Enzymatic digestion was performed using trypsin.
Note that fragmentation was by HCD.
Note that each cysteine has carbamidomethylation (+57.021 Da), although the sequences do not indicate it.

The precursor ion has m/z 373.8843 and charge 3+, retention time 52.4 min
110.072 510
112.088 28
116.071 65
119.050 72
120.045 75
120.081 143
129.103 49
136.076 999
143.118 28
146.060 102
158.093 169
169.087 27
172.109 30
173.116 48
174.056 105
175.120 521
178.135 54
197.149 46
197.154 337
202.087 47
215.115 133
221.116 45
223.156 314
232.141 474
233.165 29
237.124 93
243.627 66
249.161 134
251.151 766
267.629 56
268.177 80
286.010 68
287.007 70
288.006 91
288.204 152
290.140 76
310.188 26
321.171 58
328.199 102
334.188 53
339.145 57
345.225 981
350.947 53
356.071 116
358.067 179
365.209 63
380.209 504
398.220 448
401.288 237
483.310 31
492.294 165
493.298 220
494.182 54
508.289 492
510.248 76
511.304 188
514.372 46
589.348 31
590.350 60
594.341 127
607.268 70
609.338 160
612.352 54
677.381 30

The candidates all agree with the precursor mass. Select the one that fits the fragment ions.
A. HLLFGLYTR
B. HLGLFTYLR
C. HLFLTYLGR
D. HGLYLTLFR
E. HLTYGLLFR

Select C (HLFLTYLGR). b and y ions with a match: 4 for A, 3 for B, 10 for C, 1 for D and 2 for E.

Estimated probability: 99%
Fragment matches:
  110.07 Imm-H
  112.09 Imm-R-17
  120.08 Imm-F
  136.08 Imm-Y
  158.09 y1-17
  173.12 y3^2
  175.12 y1
  215.12 y2-17
  223.16 a2
  232.14 y2
  251.15 b2
  328.20 y3-17
  345.23 y3
  380.21 b3-18
  398.22 b3
  483.31 a4
  493.30 b4-18
  508.29 y4
  511.30 b4
  594.34 b5-18
  609.34 y5
  612.35 b5